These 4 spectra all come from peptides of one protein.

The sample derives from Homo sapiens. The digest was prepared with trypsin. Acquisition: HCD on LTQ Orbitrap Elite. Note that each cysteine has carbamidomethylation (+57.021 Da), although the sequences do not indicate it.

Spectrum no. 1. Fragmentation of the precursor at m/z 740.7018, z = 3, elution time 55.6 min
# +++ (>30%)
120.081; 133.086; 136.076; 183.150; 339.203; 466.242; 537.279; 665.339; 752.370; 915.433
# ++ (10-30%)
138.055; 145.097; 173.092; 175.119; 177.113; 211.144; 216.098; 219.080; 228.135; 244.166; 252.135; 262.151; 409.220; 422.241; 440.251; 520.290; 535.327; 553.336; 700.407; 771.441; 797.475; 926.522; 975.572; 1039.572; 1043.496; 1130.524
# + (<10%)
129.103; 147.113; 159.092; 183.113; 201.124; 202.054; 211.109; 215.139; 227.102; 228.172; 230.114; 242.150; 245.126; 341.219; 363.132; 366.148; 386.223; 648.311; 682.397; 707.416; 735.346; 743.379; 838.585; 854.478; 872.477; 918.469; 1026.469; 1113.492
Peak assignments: 175.12 = y1 +R, 262.15 = y2 +S, 409.22 = y3 +F, 466.24 = y4 +G, 537.28 = y5 +A, 665.34 = y6 +Q, 752.37 = y7 +S, 915.43 = y8 +Y, 1043.50 = y9 +Q, 1130.52 = y10 +S, 173.09 = b2 +AT, 245.13 = y2-NH3, 648.31 = y6-NH3, 735.35 = y7-NH3, 1026.47 = y9-NH3, 1113.49 = y10-NH3, 252.14 = b3-H2O, 707.42 = b7-H2O, 854.48 = b8-H2O, 145.10 = a2, 242.15 = a3, 183.15 = int PL-CO, 211.14 = int PL, 215.14 = int TL, 216.10 = int SQ, 219.08 = int AM(+15.99), 230.11 = int QT, 339.20 = int PLQ, 363.13 = int M(+15.99)SQ, 366.15 = int FAM(+15.99), 440.25 = int TPLQ, 553.34 = int PLQTL, 700.41 = int PLQTLF, 120.08 = imm. F, 136.08 = imm. Y
Proposed peptide: ATPLQTLFAM(+15.99)SQYSQAGFSR (prob. 99%)

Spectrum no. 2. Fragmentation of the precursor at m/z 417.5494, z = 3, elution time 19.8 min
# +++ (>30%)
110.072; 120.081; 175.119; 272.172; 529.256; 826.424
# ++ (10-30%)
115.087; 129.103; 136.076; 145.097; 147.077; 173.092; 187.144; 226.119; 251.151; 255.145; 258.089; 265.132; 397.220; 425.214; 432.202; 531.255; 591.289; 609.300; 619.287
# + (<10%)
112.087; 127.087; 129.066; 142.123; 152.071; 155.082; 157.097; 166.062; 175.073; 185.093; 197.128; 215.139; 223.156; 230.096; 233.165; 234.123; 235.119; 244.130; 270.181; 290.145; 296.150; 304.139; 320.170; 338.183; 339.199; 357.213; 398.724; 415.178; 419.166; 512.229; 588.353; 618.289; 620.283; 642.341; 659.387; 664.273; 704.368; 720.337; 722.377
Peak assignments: 175.12 = y1 +R, 272.17 = y2 +P, 432.20 = y3 +C, 529.26 = y4 +P, 265.13 = y4++, 642.34 = y5 +I, 826.42 = y7 +PS, 175.07 = b2 +SS, 425.21 = b4 +LH, 609.30 = b6 +PS, 255.15 = y2-NH3, 415.18 = y3-NH3, 512.23 = y4-NH3, 591.29 = b6-H2O, 296.15 = b6-H2O++, 704.37 = b7-H2O, 147.08 = a2, 397.22 = a4, 157.10 = int PS-CO, 185.09 = int PS, 223.16 = int LH-CO, 230.10 = int PC-CO, 235.12 = int HP, 251.15 = int LH, 258.09 = int PC, 320.17 = int SLH-H2O, 338.18 = int SLH, 110.07 = imm. H, 112.09 = imm. R-NH3
Proposed peptide: SSLHPSIPCPR (prob. 99%)

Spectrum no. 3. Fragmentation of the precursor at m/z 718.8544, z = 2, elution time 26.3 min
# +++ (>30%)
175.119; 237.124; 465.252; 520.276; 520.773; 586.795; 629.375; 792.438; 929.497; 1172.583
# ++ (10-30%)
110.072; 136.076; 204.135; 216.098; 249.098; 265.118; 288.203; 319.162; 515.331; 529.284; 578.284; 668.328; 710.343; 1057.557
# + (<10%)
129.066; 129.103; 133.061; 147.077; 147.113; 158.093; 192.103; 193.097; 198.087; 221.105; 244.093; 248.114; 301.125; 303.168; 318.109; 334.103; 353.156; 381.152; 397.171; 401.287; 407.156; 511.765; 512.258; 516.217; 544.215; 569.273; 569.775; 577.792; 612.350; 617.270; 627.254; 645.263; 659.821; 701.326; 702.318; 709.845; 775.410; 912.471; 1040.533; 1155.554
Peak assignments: 175.12 = y1 +R, 288.20 = y2 +L, 401.29 = y3 +L, 515.33 = y4 +N, 629.38 = y5 +N, 792.44 = y6 +Y, 929.50 = y7 +H, 465.25 = y7++, 1057.56 = y8 +Q, 529.28 = y8++, 1172.58 = y9 +N(+0.98), 586.80 = y9++, 668.33 = y10++ +Y, 265.12 = b2 +TY, 645.26 = b5 +N(+0.98)QH, 158.09 = y1-NH3, 612.35 = y5-NH3, 775.41 = y6-NH3, 912.47 = y7-NH3, 1040.53 = y8-NH3, 520.77 = y8-NH3++, 1155.55 = y9-NH3, 578.28 = y9-NH3++, 627.25 = b5-H2O, 237.12 = a2, 617.27 = a5, 709.85 = precursor-H2O++, 710.34 = precursor-NH3++, 216.10 = int N(+0.98)Q-CO, 244.09 = int N(+0.98)Q, 381.15 = int N(+0.98)QH, 407.16 = int YN(+0.98)Q, 544.22 = int YN(+0.98)QH, 110.07 = imm. H, 136.08 = imm. Y
Proposed peptide: TYN(+0.98)QHYNNLLR (prob. 99%)

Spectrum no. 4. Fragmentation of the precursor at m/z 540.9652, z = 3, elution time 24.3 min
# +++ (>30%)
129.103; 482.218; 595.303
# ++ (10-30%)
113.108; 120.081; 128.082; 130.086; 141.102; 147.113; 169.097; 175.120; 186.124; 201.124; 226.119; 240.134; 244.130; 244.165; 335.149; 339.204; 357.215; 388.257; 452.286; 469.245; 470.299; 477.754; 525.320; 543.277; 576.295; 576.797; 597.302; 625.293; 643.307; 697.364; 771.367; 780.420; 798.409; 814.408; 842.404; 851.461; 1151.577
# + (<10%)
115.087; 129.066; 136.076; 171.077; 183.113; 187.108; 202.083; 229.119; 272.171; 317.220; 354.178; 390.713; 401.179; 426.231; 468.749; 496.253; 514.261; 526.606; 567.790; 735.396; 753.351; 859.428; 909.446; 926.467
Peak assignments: 147.11 = y1 +K, 317.22 = y3 +GI, 388.26 = y4 +A, 525.32 = y5 +H, 697.36 = y7 +GD, 798.41 = y8 +T, 926.47 = y9 +Q, 1151.58 = y11 +PQ, 576.30 = y11++, 229.12 = b2 +LD, 357.22 = b3 +K, 470.30 = b4 +L, 129.10 = y1-H2O, 130.09 = y1-NH3, 909.45 = y9-NH3, 339.20 = b3-H2O, 452.29 = b4-H2O, 201.12 = a2, 354.18 = int PQQ, 576.80 = y11++ 13C
Proposed peptide: LDKLPQQTGDHAGIK (prob. 99%)

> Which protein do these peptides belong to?
Stimulator of interferon genes protein (STING1, Q86WV6).

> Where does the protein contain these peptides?
SSLHPSIPCPR (4-14), TYNQHYNNLLR (181-191), LDKLPQQTGDHAGIK (222-236), ATPLQTLFAMSQYSQAGFSR (262-281).

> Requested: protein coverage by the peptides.
That is 57 of 379 residues, so 15%.